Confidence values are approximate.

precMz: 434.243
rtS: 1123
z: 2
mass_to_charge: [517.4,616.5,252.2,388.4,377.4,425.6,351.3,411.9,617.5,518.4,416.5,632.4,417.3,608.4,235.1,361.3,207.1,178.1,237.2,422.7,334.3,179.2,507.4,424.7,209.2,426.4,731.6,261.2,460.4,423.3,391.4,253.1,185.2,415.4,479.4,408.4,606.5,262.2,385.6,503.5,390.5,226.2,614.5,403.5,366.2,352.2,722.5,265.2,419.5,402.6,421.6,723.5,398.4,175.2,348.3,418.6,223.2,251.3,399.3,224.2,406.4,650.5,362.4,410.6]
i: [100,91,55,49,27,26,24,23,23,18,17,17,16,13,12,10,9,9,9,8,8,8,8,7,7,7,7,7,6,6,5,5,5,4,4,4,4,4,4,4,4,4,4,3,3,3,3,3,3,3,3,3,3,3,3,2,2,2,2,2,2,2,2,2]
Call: [+57.0215]-GHVGVVSR
Confidence: 75%
Other candidates: GH[+57.0215]VGVVSR 10%
Identified fragments for the leading candidate: 175.2 = y1, 252.2 = b2, 262.2 = y2, 334.3 = b3-NH3, 351.3 = b3, 352.2 = b3 M+1, 361.3 = y3, 362.4 = y3 M+1, 377.4 = y7++, 408.4 = b4, 425.6 = parent-H2O++, 460.4 = y4, 479.4 = a5, 507.4 = b5, 517.4 = y5, 518.4 = y5 M+1, 606.5 = b6, 616.5 = y6, 617.5 = y6 M+1

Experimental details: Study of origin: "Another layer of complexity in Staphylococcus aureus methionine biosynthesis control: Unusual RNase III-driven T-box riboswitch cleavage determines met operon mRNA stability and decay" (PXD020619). The sample analysed here came from Staphylococcus aureus subsp. aureus str. Newman. The sample was digested using trypsin. Ion dissociation was performed by CID. Fragments were measured at unit resolution, so match them within 0.5 m/z.